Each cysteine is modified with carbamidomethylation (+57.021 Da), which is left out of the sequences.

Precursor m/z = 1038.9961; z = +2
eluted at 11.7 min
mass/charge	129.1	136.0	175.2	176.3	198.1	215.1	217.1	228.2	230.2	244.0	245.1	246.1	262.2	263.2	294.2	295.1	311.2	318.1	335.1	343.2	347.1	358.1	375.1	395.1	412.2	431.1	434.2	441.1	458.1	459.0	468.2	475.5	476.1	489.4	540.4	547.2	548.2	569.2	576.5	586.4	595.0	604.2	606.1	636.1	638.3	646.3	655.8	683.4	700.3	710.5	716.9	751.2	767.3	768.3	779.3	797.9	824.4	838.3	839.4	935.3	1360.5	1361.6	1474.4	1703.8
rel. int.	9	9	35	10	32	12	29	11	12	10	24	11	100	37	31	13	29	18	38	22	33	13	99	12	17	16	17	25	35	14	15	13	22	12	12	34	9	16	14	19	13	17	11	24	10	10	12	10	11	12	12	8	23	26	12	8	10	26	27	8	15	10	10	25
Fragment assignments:
mz,ion
175.2,y1+
335.1,y2+
434.2,y3+
547.2,y4+
710.5,y5+
767.3,y6+
838.3,y7+
1360.5,y12+
262.2,b2+
375.1,b3+
476.1,b4+
604.2,b5+
318.1,y2-NH3+
244.0,b2-H2O+
245.1,b2-NH3+
358.1,b3-NH3+
458.1,b4-H2O+
586.4,b5-H2O+
700.3,b6-NH3+
347.1,a3+
136.0,Imm-Y
548.2,y4+ iso1
1361.6,y12+ iso1
Call: M(ox)NLTQLYGSNTAGYIVCR, 99%
Modified residues: oxidation on M1
Molecular formula: C88H141N25O29S2
Monoisotopic mass: 2075.9768 Da
Explained intensity: 49%
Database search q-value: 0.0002
Neutral mass: 2075.978 Da

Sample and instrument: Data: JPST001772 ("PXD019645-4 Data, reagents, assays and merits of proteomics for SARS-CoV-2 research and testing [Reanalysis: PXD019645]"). Enzyme: trypsin. Note that the instrument was Orbitrap Fusion Lumos. Low-resolution MS/MS; allow 0.5 m/z on fragment masses.